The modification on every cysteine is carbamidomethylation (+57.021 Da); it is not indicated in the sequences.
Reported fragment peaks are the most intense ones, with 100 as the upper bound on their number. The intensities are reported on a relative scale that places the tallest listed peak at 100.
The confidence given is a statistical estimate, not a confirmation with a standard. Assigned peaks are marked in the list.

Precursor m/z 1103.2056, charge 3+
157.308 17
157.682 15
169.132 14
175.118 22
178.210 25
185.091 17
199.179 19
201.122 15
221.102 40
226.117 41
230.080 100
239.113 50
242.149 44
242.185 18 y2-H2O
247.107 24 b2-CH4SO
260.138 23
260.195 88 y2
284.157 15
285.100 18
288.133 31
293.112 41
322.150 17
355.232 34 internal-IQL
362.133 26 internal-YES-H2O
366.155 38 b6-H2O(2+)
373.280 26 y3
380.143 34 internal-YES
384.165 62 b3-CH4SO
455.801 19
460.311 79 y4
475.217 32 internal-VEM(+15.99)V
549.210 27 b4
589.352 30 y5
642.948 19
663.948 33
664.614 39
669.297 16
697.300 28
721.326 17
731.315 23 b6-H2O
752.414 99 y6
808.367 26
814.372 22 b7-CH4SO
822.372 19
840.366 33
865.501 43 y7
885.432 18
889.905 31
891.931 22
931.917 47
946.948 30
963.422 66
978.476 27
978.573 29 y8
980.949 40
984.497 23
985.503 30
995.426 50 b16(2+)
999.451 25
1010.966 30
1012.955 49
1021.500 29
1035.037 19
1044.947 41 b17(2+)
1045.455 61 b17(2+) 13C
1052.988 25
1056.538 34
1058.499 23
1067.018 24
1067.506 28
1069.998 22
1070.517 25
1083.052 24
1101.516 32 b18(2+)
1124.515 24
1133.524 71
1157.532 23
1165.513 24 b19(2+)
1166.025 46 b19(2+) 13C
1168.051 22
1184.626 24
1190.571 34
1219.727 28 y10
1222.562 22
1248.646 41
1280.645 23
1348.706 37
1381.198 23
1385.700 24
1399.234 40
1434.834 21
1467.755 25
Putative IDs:
1. YM(+15.99)HTTVEM(+15.99)VHRDDVENVIQLIYESLLK: high, 90%
Mods: oxidation on M2 and oxidation on M8 | Share of listed intensity explained: 34% | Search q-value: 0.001 | Species: Flavobacterium johnsoniae | Order not shown by the fragments: Y1-T4, T5-N16, L26-K27

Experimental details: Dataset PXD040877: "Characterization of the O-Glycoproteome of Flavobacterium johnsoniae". Species: Flavobacterium johnsoniae UW101. Cells fractionated into membrane, soluble and culture fluid; SDS-PAGE, 12 gel bands excised, in-gel trypsin digestion; label-free LC-MS/MS on Orbitrap Fusion Lumos. Sample conditions: strain: UW101; material: soluble fraction; extract: SDS-PAGE gel bands, trypsin digest. Cleaved with trypsin. These spectra were measured on Orbitrap Fusion Lumos.